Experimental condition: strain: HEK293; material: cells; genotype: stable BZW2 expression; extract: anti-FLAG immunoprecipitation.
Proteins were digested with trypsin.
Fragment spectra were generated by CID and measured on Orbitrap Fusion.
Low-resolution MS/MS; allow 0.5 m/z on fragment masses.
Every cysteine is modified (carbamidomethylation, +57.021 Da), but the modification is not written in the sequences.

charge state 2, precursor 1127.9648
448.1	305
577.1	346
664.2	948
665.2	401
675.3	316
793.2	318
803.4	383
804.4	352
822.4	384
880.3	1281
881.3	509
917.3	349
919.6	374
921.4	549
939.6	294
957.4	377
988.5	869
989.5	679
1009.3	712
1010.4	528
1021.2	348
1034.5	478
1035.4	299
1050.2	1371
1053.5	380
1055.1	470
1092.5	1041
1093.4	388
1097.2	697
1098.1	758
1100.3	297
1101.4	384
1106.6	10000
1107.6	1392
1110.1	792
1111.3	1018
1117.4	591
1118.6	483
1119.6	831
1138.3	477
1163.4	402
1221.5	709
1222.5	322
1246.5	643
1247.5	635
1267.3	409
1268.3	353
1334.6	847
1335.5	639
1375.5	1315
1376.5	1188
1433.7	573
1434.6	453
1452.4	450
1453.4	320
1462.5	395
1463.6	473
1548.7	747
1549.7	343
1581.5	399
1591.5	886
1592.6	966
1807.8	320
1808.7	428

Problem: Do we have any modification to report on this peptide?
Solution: No, none to report.

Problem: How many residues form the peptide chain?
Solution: It contains 19 residues.

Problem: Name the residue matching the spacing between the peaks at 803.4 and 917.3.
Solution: Gap of 113.9 observed, consistent with residue mass 114.0 for asparagine (N).

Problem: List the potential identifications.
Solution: FVEWLQNAEEESESEGEEN
Certainty: near certain, 99%

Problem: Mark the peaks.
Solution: 448.1 -> y4, 577.1 -> y5, 664.2 -> y6, 793.2 -> y7, 880.3 -> y8, 1009.3 -> y9, 1138.3 -> y10, 1267.3 -> y11, 1452.4 -> y13, 675.3 -> b5, 803.4 -> b6, 917.3 -> b7, 988.5 -> b8, 1117.4 -> b9, 1246.5 -> b10, 1375.5 -> b11, 1462.5 -> b12, 1591.5 -> b13, 1807.8 -> b15, 1119.6 -> prec-NH3(2+), 665.2 -> y6 isotope, 881.3 -> y8 isotope, 989.5 -> b8 isotope, 1010.4 -> y9 isotope, 1247.5 -> b10 isotope, 1268.3 -> y11 isotope, 1376.5 -> b11 isotope, 1453.4 -> y13 isotope, 1592.6 -> b13 isotope, 1808.7 -> b15 isotope

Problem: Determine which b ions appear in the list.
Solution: b5, b6, b7, b8, b9, b10, b11, b12, b13 and b15.